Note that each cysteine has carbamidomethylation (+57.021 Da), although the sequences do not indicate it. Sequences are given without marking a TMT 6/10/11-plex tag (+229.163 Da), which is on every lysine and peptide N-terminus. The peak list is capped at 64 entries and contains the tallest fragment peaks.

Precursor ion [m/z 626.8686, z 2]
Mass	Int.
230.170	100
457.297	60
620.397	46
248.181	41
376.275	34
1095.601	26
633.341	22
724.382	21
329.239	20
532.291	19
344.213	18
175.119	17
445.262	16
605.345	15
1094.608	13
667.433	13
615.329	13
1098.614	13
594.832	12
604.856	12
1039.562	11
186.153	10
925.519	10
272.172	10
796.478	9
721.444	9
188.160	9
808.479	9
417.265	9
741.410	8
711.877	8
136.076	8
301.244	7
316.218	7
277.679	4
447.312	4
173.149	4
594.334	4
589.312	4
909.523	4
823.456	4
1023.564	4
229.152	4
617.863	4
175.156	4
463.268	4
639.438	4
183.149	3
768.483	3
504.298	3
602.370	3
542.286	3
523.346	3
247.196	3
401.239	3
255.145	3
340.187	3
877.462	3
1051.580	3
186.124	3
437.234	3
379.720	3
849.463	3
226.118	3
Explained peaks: 376.28 is y1 +K, 523.35 is y2 +F, 620.40 is y3 +P, 721.44 is y4 +T, 808.48 is y5 +S, 909.52 is y6 +T, 344.21 is b1 +N, 445.26 is b2 +T, 532.29 is b3 +S, 633.34 is b4 +T, 877.46 is b6 +PF, 615.33 is b4-H2O, 316.22 is a1, 417.27 is a2, 504.30 is a3, 605.35 is a4, 849.46 is a6, 617.86 is precursor-H2O²⁺, 230.17 is cleaved tag
Rank 1: NTSTPFK [very high, 99%]
Calculated mass: 1251.7229 Da; Precursor mass error: -0.2 ppm; Intensity explained: 44%; Backbone bonds with an ion: 6 of 6; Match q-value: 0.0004; Protein's organism: Homo sapiens; Residues the ladder does not order: none

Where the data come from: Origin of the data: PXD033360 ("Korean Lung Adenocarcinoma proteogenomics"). The sample analysed here came from Homo sapiens. Proteins were digested with trypsin. Run on Q Exactive, fragmented with HCD.